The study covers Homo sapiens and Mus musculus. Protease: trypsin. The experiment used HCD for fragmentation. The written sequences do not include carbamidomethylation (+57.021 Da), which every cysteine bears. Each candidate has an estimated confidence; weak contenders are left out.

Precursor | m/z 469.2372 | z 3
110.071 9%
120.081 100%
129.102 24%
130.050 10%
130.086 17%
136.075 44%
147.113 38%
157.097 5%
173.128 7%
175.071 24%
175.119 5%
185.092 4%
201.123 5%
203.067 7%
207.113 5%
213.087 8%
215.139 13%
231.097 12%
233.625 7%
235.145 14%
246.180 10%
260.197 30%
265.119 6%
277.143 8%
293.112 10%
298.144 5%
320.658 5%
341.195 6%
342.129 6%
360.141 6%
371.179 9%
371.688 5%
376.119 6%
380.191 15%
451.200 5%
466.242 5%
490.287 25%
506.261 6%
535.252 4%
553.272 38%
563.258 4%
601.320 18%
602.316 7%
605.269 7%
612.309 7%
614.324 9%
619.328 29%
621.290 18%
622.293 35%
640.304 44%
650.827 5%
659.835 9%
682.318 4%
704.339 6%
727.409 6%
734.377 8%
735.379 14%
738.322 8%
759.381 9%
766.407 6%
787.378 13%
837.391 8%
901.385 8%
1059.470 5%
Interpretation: SPRPDSFETEIK - near certain, 99%
Mods: none | Molecular formula: C61H96N16O22 | Precursor mass error: +0.9 ppm | Matched intensity: 66% | Cleavages seen: 9 of 11 | Source protein: Rab3 GTPase-activating protein non-catalytic subunit (Rab3gap2, Q8BMG7) | Residues: 566-577 | Taxon: Mus musculus
Fragment matches:
120.081 → Imm-F
640.304 → b6
147.113 → y1
553.272 → b5
622.293 → b6-H2O
260.197 → y2
619.328 → y5
490.287 → y4
175.071 → internal DS-CO
129.102 → y1-H2O
601.320 → y5-H2O
621.290 → b11-H2O++
130.086 → y1-NH3
787.378 → b7
231.097 → internal ET
659.835 → y11++
759.381 → a7
213.087 → internal PD
277.143 → b5++
203.067 → internal DS
612.309 → a6
341.195 → b3
360.141 → internal ETE
342.129 → internal ETE-H2O
766.407 → y6
650.827 → y11-H2O++
157.097 → a2
320.658 → b6++
466.242 → internal PRPD
185.092 → b2